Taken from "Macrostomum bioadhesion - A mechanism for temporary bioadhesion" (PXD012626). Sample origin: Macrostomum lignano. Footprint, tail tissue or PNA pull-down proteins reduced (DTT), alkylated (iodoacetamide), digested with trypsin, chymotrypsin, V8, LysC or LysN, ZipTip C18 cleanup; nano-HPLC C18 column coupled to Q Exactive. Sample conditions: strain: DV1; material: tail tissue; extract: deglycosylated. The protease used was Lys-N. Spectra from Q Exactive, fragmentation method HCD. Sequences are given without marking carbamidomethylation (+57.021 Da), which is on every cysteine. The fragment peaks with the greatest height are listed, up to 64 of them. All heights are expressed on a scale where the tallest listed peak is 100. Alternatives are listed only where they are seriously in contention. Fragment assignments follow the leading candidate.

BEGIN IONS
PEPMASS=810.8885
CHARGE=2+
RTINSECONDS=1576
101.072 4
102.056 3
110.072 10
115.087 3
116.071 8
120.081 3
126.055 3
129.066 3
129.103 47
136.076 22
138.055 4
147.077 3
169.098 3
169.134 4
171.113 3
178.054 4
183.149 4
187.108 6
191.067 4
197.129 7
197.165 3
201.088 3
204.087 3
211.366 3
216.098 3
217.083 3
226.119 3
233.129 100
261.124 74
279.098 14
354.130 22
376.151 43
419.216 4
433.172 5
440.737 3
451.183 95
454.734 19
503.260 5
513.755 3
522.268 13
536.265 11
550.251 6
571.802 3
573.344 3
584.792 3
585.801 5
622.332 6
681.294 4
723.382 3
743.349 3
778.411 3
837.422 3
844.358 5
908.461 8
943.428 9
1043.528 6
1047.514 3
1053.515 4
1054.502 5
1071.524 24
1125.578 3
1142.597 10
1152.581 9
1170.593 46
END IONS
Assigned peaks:
102.06 imm. E
110.07 imm. H
136.08 imm. Y
169.13 int(VP-28)
171.11 int(VA)
191.07 y2
197.13 int(VP)
201.09 int(AE)
216.10 int(TN)
233.13 int(PY-28)
261.12 int(PY)
279.10 int(YD)
354.13 y3
376.15 int(PYD)
419.22 b8(2+)
433.17 y4-18
451.18 y4
454.73 b9(2+)
536.27 b10(2+)
550.25 y5
585.80 b11(2+)
622.33 b6
723.38 b7
837.42 b8
908.46 b9
1043.53 a10
1053.52 b10-18
1054.50 b10-17
1071.52 b10
1142.60 a11
1152.58 b11-18
1170.59 b11
Shortlist: {"KVAEGHTNAYVPYDG": "99%"}
Mods: none
Precursor mass error: +2.8 ppm
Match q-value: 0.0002
Residues the ladder does not order: K1-H6, D14-G15